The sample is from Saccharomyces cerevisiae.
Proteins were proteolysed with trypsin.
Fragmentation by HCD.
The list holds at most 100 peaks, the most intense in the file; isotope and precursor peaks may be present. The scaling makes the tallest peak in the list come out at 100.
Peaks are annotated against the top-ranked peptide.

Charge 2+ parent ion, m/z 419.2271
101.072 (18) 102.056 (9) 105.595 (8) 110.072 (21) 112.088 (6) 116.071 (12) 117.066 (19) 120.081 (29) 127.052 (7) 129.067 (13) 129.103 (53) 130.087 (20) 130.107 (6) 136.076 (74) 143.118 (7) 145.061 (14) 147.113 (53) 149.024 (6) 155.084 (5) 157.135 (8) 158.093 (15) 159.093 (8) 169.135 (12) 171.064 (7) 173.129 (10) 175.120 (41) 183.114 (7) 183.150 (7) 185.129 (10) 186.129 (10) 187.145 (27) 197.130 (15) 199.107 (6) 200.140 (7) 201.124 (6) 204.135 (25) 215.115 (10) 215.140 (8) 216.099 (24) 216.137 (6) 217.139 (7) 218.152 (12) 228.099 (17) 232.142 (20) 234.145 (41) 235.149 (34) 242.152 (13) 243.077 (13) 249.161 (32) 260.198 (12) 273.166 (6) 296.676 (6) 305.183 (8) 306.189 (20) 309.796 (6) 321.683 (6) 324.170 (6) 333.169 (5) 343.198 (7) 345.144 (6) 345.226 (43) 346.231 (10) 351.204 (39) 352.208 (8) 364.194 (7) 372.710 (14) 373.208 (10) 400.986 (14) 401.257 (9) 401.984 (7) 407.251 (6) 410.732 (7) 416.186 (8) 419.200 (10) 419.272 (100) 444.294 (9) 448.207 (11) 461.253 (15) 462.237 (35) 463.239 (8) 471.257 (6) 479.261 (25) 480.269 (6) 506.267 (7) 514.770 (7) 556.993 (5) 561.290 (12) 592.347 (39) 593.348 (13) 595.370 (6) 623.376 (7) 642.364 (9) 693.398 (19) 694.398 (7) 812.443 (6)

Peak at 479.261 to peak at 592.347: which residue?
Measured gap 113.086 versus residue mass 113.084: a match to leucine or isoleucine (L/I).

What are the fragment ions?
y1 +K 147.113, y2 +G 204.135, y3 +F 351.204, y4 +Q 479.261, y5 +L 592.347, y5^2+ 296.676, y6 +T 693.398, b2 +GS 145.061, y1-H2O 129.103, y1-NH3 130.087, y4-H2O 461.253, y4-NH3 462.237, b2-H2O 127.052, b3-H2O 228.099, a2 117.066, int. TLQ 343.198, Q immonium 101.072, F immonium 120.081, y1-H2O 13C 130.107, y3 13C 352.208, y4-NH3 13C 463.239, y5 13C 593.348, y6 13C 694.398

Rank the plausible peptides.
1. GSTLQFGK [firm, 99%]

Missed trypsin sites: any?
None.

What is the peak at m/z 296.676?
m/z: 296.676 | Ion: y5^2+ | Description: the last 5 residues (LQFGK), charge 2+

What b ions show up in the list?
b2.